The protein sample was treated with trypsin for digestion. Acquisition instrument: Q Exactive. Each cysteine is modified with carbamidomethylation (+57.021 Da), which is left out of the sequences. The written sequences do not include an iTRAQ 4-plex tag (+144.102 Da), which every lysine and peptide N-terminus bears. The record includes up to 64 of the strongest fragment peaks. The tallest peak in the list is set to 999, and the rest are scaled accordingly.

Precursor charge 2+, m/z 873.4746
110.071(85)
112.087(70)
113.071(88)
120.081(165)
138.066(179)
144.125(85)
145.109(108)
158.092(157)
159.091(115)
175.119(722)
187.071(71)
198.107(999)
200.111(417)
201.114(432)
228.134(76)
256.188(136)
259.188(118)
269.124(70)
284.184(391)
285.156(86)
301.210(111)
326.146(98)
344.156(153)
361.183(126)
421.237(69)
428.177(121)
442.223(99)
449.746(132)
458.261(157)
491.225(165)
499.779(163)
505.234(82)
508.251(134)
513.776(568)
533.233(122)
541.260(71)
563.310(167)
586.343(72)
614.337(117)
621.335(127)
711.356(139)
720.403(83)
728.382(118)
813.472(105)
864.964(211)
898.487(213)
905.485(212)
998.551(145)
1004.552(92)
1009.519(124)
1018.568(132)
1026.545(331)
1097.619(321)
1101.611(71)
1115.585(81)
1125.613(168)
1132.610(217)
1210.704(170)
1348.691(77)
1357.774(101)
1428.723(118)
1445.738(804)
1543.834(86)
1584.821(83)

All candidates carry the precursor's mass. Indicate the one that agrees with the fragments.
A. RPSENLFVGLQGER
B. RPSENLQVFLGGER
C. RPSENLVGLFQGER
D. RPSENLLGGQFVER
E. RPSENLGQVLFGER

Answer: E

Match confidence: 99%
Explained peaks: {"y13": 1445.738, "y1": 175.119, "b8++": 513.776, "b8": 1026.545, "a9": 1097.619, "y10": 1132.610, "b7": 898.487, "y8": 905.485, "parent-NH3++": 864.964, "b9": 1125.613, "b9++": 563.310, "immonium F": 120.081, "y4-NH3": 491.225, "y1-NH3": 158.092, "y3-NH3": 344.156, "a8": 998.551, "b5-NH3": 711.356, "y4": 508.251, "b7++": 449.746, "y9": 1018.568, "y5": 621.335, "y3": 361.183, "b8-NH3": 1009.519, "int(PSEN)": 428.177, "b5": 728.382, "y13-NH3": 1428.723, "b4": 614.337, "b1": 301.210, "whole tag": 145.109, "int(NLG)": 285.156, "y6": 720.403, "y10-NH3": 1115.585, "y12": 1348.691, "int(NL)": 228.134, "a4": 586.343, "int(PSENL)": 541.260, "int(GE)": 187.071, "immonium R-NH3": 112.087}